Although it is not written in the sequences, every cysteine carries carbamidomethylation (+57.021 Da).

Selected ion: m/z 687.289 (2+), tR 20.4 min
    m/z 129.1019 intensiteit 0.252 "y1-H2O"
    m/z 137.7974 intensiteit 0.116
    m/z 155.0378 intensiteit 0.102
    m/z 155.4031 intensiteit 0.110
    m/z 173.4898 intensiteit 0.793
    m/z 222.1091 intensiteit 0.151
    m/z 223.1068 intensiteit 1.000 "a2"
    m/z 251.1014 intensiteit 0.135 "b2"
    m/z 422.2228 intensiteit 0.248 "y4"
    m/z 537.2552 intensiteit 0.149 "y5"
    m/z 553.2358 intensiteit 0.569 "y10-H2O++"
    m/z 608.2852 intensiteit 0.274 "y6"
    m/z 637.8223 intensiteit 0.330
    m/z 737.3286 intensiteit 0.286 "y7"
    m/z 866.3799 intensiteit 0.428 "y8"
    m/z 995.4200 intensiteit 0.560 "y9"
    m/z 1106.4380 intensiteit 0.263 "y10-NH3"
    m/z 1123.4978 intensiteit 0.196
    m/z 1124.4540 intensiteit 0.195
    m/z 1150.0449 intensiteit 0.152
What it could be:
  SYQEEEADSTSK (confident)
Modifications: none
Molecular formula: C55H84N14O27
Calculated monoisotopic mass: 1372.5630 Da
Matched intensity: 66%
Bond coverage: 7 of 11
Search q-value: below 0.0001
Order taken from the database: S1-Y2, S9-K12

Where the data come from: Taxonomy: Mus musculus. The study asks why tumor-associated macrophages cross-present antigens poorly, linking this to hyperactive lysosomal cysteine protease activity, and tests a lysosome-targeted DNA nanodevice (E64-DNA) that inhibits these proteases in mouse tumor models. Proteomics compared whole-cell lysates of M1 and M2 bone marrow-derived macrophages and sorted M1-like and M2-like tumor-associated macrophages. The proteins underwent trypsin digestion. The peptide ions were fragmented by HCD; the mass spectrometer was Orbitrap Fusion Lumos.